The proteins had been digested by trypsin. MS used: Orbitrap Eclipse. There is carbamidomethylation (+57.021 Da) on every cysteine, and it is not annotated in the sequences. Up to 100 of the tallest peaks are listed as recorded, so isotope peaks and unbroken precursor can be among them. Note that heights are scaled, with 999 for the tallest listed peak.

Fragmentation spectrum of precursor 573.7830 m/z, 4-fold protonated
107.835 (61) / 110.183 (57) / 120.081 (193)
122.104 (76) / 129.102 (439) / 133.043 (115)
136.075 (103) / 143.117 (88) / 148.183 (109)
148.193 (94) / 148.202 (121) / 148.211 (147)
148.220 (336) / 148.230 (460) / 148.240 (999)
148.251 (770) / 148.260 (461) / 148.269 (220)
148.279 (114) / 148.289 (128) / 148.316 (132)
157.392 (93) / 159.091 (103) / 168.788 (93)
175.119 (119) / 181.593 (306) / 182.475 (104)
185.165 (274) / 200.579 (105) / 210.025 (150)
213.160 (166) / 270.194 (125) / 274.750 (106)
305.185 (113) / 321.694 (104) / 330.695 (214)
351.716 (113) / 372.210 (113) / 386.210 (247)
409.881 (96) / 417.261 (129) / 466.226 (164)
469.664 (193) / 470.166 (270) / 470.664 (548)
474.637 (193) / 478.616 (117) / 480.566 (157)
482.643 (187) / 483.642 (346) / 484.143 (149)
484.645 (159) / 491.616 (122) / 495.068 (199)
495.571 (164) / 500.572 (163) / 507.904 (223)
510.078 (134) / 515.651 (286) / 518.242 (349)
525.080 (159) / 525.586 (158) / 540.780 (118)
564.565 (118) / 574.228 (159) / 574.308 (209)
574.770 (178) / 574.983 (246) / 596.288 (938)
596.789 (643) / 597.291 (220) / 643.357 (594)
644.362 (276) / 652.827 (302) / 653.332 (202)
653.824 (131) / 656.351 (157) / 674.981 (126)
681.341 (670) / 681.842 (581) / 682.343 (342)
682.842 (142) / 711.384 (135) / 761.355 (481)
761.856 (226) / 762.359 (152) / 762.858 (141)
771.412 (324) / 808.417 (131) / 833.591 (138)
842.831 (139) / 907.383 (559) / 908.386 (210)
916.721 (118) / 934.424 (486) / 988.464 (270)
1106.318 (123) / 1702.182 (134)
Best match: IRFPEQCGIGVKPCSEEGTK
Match probability: 99%
Modified residues: only the fixed ones
Monoisotopic mass: 2291.1038 Da
Matched intensity: 42%
Backbone bonds with an ion: 10 of 19
Precursor neutral mass: 2291.103 Da
Order not fixed by the main ion series: I1-R2, P4-E5, G10-V11, P13-E17, G18-K20
Annotation: y3 = 305.185, y8 = 907.383, y9 2+ = 518.242, y11 2+ = 596.288, y12 2+ = 652.827, y13 2+ = 681.341, y14 2+ = 761.355, y14 3+ = 507.904, y18 3+ = 674.981, b2 = 270.194, b3 = 417.261, b5 = 643.357, b6 = 771.412, b6 2+ = 386.210, b7 2+ = 466.226, b8 = 988.464, y1-H2O = 129.102, imm F = 120.081, imm C(cam) = 133.043, y11 2+ M+1 = 596.789, y11 2+ M+2 = 597.291, b5 M+1 = 644.362, y12 2+ M+1 = 653.332, y13 2+ M+1 = 681.842, y13 2+ M+2 = 682.343, y13 2+ M+3 = 682.842, y14 2+ M+1 = 761.856, y14 2+ M+2 = 762.359, y14 2+ M+3 = 762.858, y8 M+1 = 908.386